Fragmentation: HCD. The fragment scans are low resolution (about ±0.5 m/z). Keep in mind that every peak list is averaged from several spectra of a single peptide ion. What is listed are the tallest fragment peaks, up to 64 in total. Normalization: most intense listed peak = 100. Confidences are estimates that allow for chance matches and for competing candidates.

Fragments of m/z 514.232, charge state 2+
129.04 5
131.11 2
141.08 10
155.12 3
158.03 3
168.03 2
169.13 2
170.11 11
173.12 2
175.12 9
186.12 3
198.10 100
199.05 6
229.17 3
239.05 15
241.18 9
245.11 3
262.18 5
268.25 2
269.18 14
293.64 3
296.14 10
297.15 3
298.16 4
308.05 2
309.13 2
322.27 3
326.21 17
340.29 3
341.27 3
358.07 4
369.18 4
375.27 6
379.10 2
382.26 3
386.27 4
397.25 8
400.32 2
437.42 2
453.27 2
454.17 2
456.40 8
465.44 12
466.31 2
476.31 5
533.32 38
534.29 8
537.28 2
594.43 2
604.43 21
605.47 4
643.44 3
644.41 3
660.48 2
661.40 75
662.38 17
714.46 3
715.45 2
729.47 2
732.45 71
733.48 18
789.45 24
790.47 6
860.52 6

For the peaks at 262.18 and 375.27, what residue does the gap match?
The separation is 113.09, consistent with leucine or isoleucine (L/I) at residue mass 113.08.

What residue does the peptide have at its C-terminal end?
Arginine, i.e. R.

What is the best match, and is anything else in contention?
S[Phospho]AGAGAGTLSR (confidence 99%)

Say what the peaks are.
141.08 -> b2-H3PO4+ | 158.03 -> y1-NH3+ | 175.12 -> y1+ | 198.10 -> b3-H3PO4+ | 239.05 -> b2+ | 245.11 -> y2-NH3+ | 262.18 -> y2+ | 269.18 -> b4-H3PO4+ | 296.14 -> b3+ | 326.21 -> b5-H3PO4+ | 375.27 -> y3+ | 397.25 -> b6-H3PO4+ | 454.17 -> b7-H3PO4+ | 465.44 -> p-H3PO4++ | 476.31 -> y4+ | 533.32 -> y5+ | 604.43 -> y6+ | 605.47 -> y6+ isotope | 643.44 -> y7-H2O+ | 644.41 -> y7-NH3+ | 661.40 -> y7+ | 662.38 -> y7+ isotope | 714.46 -> y8-H2O+ | 732.45 -> y8+ | 733.48 -> y8+ isotope | 789.45 -> y9+ | 790.47 -> y9+ isotope | 860.52 -> y10+

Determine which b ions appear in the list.
b2 and b3.

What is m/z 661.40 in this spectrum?
It is y7+ at m/z 661.40: the last 7 residues (GAGTLSR), charge 1+.